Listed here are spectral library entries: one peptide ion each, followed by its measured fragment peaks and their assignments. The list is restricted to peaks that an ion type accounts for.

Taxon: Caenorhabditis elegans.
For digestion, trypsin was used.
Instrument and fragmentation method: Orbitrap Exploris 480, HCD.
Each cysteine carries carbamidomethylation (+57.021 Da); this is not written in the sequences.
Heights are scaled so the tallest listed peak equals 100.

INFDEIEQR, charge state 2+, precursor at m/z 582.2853
120.080 27 F immonium
175.118 43 y1+
200.138 35 a2+
211.107 19 b2-NH3+
228.133 64 b2+
303.176 25 y2+
432.216 24 y3+
545.304 28 y4+
674.342 47 y5+
789.372 65 y6+
936.439 100 y7+
1033.468 16 y8-NH3+
1050.483 52 y8+
Estimated confidence: very strong

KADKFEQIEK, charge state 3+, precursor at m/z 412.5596
120.080 48 F immonium
129.102 100 y1-H2O+
130.086 31 y1-NH3+
147.112 39 y1+
183.113 6 b2-NH3+
258.144 18 y2-H2O+
276.154 9 y2+
297.156 7 b3-H2O+
389.237 5 y3+
406.881 39 p-NH3+++
407.216 44 p-NH3+++ M+1
461.257 9 y7++
500.268 10 y4-NH3+
518.764 8 y8++
545.775 11 y9-NH3++
554.283 57 y9++
646.336 14 y5+
793.401 25 y6+
847.432 6 b7+
Estimated confidence: very strong

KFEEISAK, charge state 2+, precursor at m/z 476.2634
120.080 66 F immonium
129.102 100 y1-H2O+
130.085 21 y1-NH3+
147.112 35 y1+
200.138 33 y2-H2O+
218.148 10 y2+
259.142 4 b2-NH3+
276.168 5 b2+
305.181 20 y3+
405.205 4 b3+
406.157 9 int(FEE)
418.263 7 y4+
467.746 30 p-NH3++
547.305 10 y5+
658.332 5 y6-H2O+
676.348 36 y6+
787.388 17 b7-H2O+
805.409 5 b7+
823.415 65 y7+
Estimated confidence: strong

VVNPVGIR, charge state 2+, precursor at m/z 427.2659
158.091 6 y1-NH3+
171.148 94 a2+
175.118 30 y1+
199.144 40 b2+
271.175 23 y5++
311.172 19 int(VNP)
313.185 11 b3+
328.196 9 y6++
345.223 9 y3+
444.293 8 y4+
541.342 77 y5+
638.360 9 y6-NH3+
655.388 100 y6+
754.450 14 y7+
Estimated confidence: very strong